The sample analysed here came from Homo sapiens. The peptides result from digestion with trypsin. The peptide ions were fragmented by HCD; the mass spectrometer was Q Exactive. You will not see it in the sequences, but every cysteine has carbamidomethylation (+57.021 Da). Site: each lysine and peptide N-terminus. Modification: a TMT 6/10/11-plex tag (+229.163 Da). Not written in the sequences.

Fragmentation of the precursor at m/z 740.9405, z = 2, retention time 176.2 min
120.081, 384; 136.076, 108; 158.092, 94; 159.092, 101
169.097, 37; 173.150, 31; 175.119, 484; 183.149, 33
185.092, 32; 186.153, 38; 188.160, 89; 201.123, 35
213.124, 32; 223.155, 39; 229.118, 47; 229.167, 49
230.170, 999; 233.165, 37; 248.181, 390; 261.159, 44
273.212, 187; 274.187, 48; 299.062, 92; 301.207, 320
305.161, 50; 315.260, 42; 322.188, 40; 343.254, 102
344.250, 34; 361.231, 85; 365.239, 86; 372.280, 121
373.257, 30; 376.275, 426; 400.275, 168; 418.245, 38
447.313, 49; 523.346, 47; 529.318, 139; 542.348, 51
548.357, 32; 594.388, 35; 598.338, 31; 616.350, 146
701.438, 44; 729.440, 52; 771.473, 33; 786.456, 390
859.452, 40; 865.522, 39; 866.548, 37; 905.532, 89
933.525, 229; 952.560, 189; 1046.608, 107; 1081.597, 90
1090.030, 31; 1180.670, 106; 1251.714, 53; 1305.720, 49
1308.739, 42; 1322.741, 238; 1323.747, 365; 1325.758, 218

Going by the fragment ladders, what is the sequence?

The precursor m/z of 740.9405 at charge 2+ translates to a neutral mass of 1479.866 Da.

y ladder (C-terminus first), start = water + proton (19.018):
y1 175.119: +156.101 = R
y2 322.188: +147.069 = F
y4 548.357: +226.169 = perhaps L/I + L/I
y? 865.522: +317.165 = a gap (residues unknown)
y? 952.560: +87.038 = S
y? 1081.597: +129.037 = E
y? 1180.670: +99.073 = V
The whole peptide (MH+) lies 300.20 above the last y ion, matching A with the terminal +229.16

For the b series, read from the N-terminus and start from a proton (1.007):
b1 301.207: +300.200 = A with the terminal +229.16
b2 400.275: +99.068 = V
b3 529.318: +129.043 = E
b4 616.350: +87.032 = S
b5 729.440: +113.090 = L/I
b6 786.456: +57.016 = G
b7 933.525: +147.069 = F
b8 1046.608: +113.083 = L/I
Step from the last b ion to MH+ less water: 416.26 = a gap (residues unknown)

Given the precursor mass, the b ion at 1046.608 and the y ion at 322.188 break bonds that are 113.09 apart: L/I

The matched sequence, AVESLGFILFR, has a theoretical mass of 1479.865 Da. The steps do not tell L from I, so the letters chosen there are not shown by the ladders.

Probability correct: 0.99
Fragment assignments: 120.081 = imm F, 158.092 = y1-NH3, 175.119 = y1, 201.123 = internal SL, 229.118 = internal VE, 230.170 = whole tag, 233.165 = internal FI-CO, 261.159 = internal FI, 273.212 = a1, 301.207 = b1, 305.161 = y2-NH3, 322.188 = y2, 372.280 = a2, 400.275 = b2, 418.245 = y3-NH3, 529.318 = b3, 548.357 = y4, 598.338 = b4-H2O, 616.350 = b4, 701.438 = a5, 729.440 = b5, 786.456 = b6, 865.522 = y7, 905.532 = a7, 933.525 = b7, 952.560 = y8, 1046.608 = b8, 1081.597 = y9, 1180.670 = y10